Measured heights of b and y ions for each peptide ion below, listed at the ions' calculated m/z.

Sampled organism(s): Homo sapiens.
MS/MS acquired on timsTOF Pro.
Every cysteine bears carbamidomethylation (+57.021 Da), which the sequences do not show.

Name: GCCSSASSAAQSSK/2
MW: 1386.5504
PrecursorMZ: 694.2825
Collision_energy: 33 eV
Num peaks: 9
321.177 100 y3
449.235 20 y4
591.310 88 y6
678.342 51 y7
765.374 24 y8
923.443 45 y10
939.329 39 b10
1010.475 49 y11
1170.505 71 y12

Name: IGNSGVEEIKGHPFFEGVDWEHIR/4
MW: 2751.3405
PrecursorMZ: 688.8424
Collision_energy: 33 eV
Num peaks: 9
370.696 65 y5 2+
425.262 57 y3
554.305 25 y4
740.384 29 y5
766.370 65 y12 2+
786.363 13 b8
855.411 100 y6
1113.042 40 y18 2+
1140.543 18 y9

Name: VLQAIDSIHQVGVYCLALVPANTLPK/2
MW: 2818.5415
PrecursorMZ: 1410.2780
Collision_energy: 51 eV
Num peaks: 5
357.250 20 y3
458.297 82 y4
740.430 42 y7
952.583 100 y9
977.541 42 b9